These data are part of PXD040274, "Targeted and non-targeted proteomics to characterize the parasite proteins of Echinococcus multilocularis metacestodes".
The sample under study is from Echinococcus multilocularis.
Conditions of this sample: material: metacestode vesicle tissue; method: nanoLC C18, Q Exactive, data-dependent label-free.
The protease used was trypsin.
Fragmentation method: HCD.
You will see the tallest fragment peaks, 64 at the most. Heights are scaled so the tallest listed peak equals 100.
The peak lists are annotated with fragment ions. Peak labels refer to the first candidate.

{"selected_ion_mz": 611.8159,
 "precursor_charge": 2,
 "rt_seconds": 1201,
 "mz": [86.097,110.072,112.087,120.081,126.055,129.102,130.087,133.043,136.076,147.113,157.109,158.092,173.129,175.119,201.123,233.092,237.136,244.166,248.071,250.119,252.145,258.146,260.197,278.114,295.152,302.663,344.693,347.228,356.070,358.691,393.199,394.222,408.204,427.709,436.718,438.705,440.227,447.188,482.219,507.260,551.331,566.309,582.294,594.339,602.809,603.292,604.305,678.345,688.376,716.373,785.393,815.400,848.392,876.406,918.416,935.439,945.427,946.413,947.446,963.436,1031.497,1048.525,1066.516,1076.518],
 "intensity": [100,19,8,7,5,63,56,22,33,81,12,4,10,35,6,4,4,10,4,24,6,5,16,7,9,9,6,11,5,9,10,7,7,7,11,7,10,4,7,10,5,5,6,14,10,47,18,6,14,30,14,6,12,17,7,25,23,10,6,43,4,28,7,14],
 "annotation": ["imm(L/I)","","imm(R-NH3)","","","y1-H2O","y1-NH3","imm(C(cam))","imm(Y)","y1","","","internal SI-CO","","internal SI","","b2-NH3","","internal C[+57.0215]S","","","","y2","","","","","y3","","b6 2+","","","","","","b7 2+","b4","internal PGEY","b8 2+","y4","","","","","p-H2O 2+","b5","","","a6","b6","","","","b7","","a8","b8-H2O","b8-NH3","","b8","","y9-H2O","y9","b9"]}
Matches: {"RPGEYIC[+57.0215]SIK": "99%"}
Calculated monoisotopic mass: 1221.6176 Da | Error: -0.3 ppm | Backbone bonds with an ion: 7 of 9